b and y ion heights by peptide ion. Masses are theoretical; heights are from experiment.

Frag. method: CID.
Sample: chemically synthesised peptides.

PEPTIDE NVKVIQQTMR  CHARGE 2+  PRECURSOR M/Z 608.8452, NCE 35
175.1190; 0.037 <y1>
214.1186; 0.061 <b2>
306.1594; 0.037 <y2>
341.7159; 0.037 <b6++>
342.2136; 0.085 <b3>
407.2071; 0.061 <y3>
441.2820; 0.317 <b4>
502.2895; 1.000 <y8++>
521.7893; 0.024 <b9++>
535.2657; 0.195 <y4>
551.8237; 0.098 <y9++>
554.3661; 0.110 <b5>
663.3243; 0.329 <y5>
682.4246; 0.037 <b6>
776.4083; 0.866 <y6>
810.4832; 0.024 <b7>
875.4767; 0.756 <y7>
911.5309; 0.012 <b8>
1003.5717; 0.232 <y8>
1042.5714; 0.049 <b9>

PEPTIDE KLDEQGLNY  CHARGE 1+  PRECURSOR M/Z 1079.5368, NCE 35
357.2133; 0.050 <b3>
409.2082; 0.020 <y3>
466.2296; 0.020 <y4>
486.2558; 0.100 <b4>
594.2882; 0.110 <y5>
614.3144; 0.170 <b5>
671.3359; 0.130 <b6>
723.3308; 0.120 <y6>
784.4199; 1.000 <b7>
838.3577; 0.030 <y7>
898.4629; 0.960 <b8>
951.4418; 0.080 <y8>

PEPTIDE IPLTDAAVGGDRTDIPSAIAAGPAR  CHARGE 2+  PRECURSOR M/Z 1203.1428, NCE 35
471.2674; 0.010 <y5>
542.3045; 0.020 <y6>
569.8144; 0.010 <y12++>
682.3770; 0.010 <b7>
698.3888; 0.110 <y14++>
726.4257; 0.010 <y8>
781.4454; 0.020 <b8>
813.4577; 0.030 <y9>
862.4579; 0.010 <y18++>
897.9765; 0.010 <y19++>
910.5105; 0.220 <y10>
933.4951; 1.000 <y20++>
991.0085; 0.020 <y21++>
1010.5153; 0.050 <b11>
1023.5945; 0.710 <y11>
1041.5323; 0.020 <y22++>
1098.0743; 0.110 <y23++>
1138.6215; 0.060 <y12>
1146.6007; 0.010 <y24++>
1166.6165; 0.030 <b12>
1239.6692; 0.070 <y13>
1267.6641; 0.010 <b13>
1382.6910; 0.500 <b14>
1395.7703; 0.110 <y14>
1495.7751; 0.060 <b15>
1863.9811; 0.010 <b19>
1935.0182; 0.020 <b20>

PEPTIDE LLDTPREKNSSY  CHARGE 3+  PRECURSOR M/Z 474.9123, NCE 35
182.0812; 0.020 <y1>
227.1754; 0.060 <b2>
490.7434; 0.020 <y8++>
541.2673; 0.060 <y9++>
598.7808; 1.000 <y10++>
655.3228; 0.130 <y11++>

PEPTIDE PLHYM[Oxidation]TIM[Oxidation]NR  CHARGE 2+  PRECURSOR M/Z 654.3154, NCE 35
289.1619; 0.015 <y2>
348.2030; 0.123 <b3>
436.1973; 0.046 <y3>
480.7175; 0.015 <y7++>
511.2664; 0.062 <b4>
549.2814; 1.000 <y4>
567.2595; 0.031 <b9++>
605.7890; 0.123 <y9++>
759.3494; 0.031 <b6>
797.3644; 0.138 <y6>
872.4335; 0.046 <b7>
960.4277; 0.323 <y7>
1019.4689; 0.031 <b8>
1097.4867; 0.062 <y8>
1133.5118; 0.015 <b9>

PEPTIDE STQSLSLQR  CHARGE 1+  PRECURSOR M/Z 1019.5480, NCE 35
303.1775; 0.101 <y2>
317.1456; 0.063 <b3>
404.1776; 0.228 <b4>
416.2616; 0.354 <y3>
503.2936; 0.544 <y4>
517.2617; 0.253 <b5>
604.2937; 0.316 <b6>
616.3777; 0.861 <y5>
703.4097; 1.000 <y6>
717.3777; 0.177 <b7>
831.4683; 0.583 <y7>
845.4363; 0.165 <b8>
932.5160; 0.240 <y8>

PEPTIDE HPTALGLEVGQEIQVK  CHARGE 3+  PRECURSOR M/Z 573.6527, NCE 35
235.1190; 0.010 <b2>
246.1812; 0.090 <y2>
345.7003; 0.060 <b7++>
372.7162; 0.070 <y6++>
374.2398; 0.220 <y3>
401.2269; 0.080 <y7++>
410.2216; 0.150 <b8++>
450.7611; 0.310 <y8++>
459.7558; 0.380 <b9++>
487.3239; 0.250 <y4>
488.2665; 0.390 <b10++>
515.2824; 0.060 <y9++>
520.2878; 0.040 <b5>
552.2958; 0.140 <b11++>
577.3093; 0.020 <b6>
600.3351; 0.010 <y11++>
616.3665; 0.480 <y5>
656.8772; 0.020 <y12++>
673.3591; 0.480 <b13++>
690.3933; 0.100 <b7>
692.3958; 0.010 <y13++>
737.3884; 0.400 <b14++>
742.9196; 0.010 <y14++>
744.4250; 0.210 <y6>
786.9227; 1.000 <b15++>
801.4465; 0.460 <y7>
819.4359; 0.480 <b8>
900.5149; 0.070 <y8>
918.5043; 0.100 <b9>
975.5258; 0.030 <b10>
1029.5575; 0.010 <y9>

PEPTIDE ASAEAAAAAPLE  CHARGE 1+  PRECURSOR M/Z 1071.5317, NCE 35
358.1973; 0.030 <y3>
429.2344; 0.040 <y4>
430.1932; 0.010 <b5>
501.2303; 0.030 <b6>
571.3086; 0.020 <y6>
572.2675; 0.100 <b7>
642.3457; 0.020 <y7>
643.3046; 0.360 <b8>
713.3828; 0.020 <y8>
714.3417; 1.000 <b9>
811.3945; 0.020 <b10>
924.4785; 0.110 <b11>

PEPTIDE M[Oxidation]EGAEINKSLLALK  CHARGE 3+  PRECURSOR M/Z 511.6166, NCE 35
147.1128; 0.030 <y1>
222.6627; 0.010 <y4++>
260.1969; 0.100 <y2>
277.0853; 0.110 <b2>
279.2047; 0.030 <y5++>
322.7207; 0.010 <y6++>
331.2340; 0.210 <y3>
334.1067; 0.040 <b3>
386.7682; 0.080 <y7++>
405.1439; 0.150 <b4>
443.7896; 0.480 <y8++>
444.3181; 0.580 <y4>
445.2078; 0.310 <b8++>
488.7238; 0.090 <b9++>
500.3317; 0.510 <y9++>
534.1865; 0.350 <b5>
545.2659; 0.170 <b10++>
557.4021; 0.220 <y5>
564.8530; 0.080 <y10++>
600.3715; 0.160 <y11++>
601.8079; 0.120 <b11++>
628.8823; 0.390 <y12++>
637.3265; 0.080 <b12++>
644.4341; 1.000 <y6>
647.2705; 0.480 <b6>
693.8685; 0.180 <b13++>
761.3134; 0.030 <b7>
772.5291; 0.060 <y7>
886.5720; 0.040 <y8>
889.4084; 0.010 <b8>

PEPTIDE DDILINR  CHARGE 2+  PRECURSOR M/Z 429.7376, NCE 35
175.1190; 0.090 <y1>
231.0612; 0.140 <b2>
289.1619; 0.250 <y2>
314.7107; 0.130 <y5++>
344.1452; 0.560 <b3>
372.2242; 0.030 <y6++>
402.2459; 0.830 <y3>
457.2293; 0.500 <b4>
515.3300; 1.000 <y4>
570.3134; 0.190 <b5>
628.4141; 0.260 <y5>
684.3563; 0.030 <b6>

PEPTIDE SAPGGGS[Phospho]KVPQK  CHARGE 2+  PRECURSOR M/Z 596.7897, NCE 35
372.2242; 0.290 <y3>
459.7077; 0.050 <b10++>
469.2288; 0.650 <y9++>
471.2926; 0.020 <y4>
517.7551; 1.000 <y10++>
553.2737; 0.010 <y11++>
722.2869; 0.010 <b8>
821.3553; 0.190 <b9>
937.4503; 0.020 <y9>
1034.5031; 0.010 <y10>
1046.4667; 0.010 <b11>

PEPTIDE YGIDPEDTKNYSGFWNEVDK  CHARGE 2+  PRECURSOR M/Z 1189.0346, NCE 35
449.2031; 0.300 <b4>
604.2937; 0.200 <y5>
790.3254; 1.000 <b7>
794.3517; 0.200 <b14++>
891.3730; 0.300 <b8>
937.4414; 0.200 <y7>
994.4629; 0.300 <y8>
1019.4680; 0.200 <b9>
1022.4501; 0.300 <y17++>
1058.4684; 0.100 <b18++>
1081.4949; 0.500 <y9>
1107.5029; 0.200 <y19++>
1115.9818; 0.200 <b19++>
1133.5110; 0.300 <b10>
1244.5582; 0.300 <y10>
1296.5742; 0.200 <b11>
1358.6012; 0.500 <y11>
1486.6962; 0.100 <y12>
1587.7438; 0.700 <y13>

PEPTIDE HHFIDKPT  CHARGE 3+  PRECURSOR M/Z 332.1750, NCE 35
120.0655; 0.328 <y1>
138.0662; 0.033 <b2++>
211.6004; 0.098 <b3++>
217.1183; 0.262 <y2>
268.1424; 0.148 <b4++>
275.1251; 0.656 <b2>
287.1658; 0.098 <y5++>
325.6559; 0.049 <b5++>
345.2133; 0.049 <y3>
360.7000; 0.229 <y6++>
389.7034; 0.066 <b6++>
422.1935; 0.524 <b3>
429.2294; 0.049 <y7++>
438.2298; 0.164 <b7++>
460.2402; 1.000 <y4>
535.2776; 0.033 <b4>
573.3243; 0.164 <y5>
650.3045; 0.049 <b5>

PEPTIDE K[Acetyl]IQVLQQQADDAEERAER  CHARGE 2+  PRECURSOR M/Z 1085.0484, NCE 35
375.1987; 0.080 <y3>
412.2554; 0.130 <b3>
511.3239; 0.130 <b4>
531.2997; 0.100 <y4>
540.3140; 0.030 <b9++>
581.2602; 0.040 <y10++>
597.8275; 0.030 <b10++>
624.4079; 0.140 <b5>
660.3423; 0.210 <y5>
709.3187; 0.020 <y12++>
752.4665; 0.090 <b6>
755.3808; 0.020 <b13++>
789.3849; 0.020 <y6>
819.9021; 0.070 <b14++>
829.8901; 0.030 <y14++>
860.4221; 1.000 <y7>
879.4243; 0.070 <y15++>
880.5251; 0.170 <b7>
933.4713; 0.040 <b16++>
943.4536; 0.050 <y16++>
975.4490; 0.900 <y8>
997.9926; 0.020 <b17++>
999.9956; 0.050 <y17++>
1008.5837; 0.110 <b8>
1161.5131; 0.040 <y10>
1194.6477; 0.220 <b10>
1289.5717; 0.020 <y11>
1309.6747; 0.220 <b11>
1380.7118; 0.020 <b12>
1417.6302; 0.020 <y12>
1509.7544; 0.030 <b13>
1545.6888; 0.010 <y13>
1638.7970; 0.010 <b14>
1658.7728; 0.010 <y14>
1757.8413; 0.010 <y15>
1794.8981; 0.020 <b15>
1994.9778; 0.090 <b17>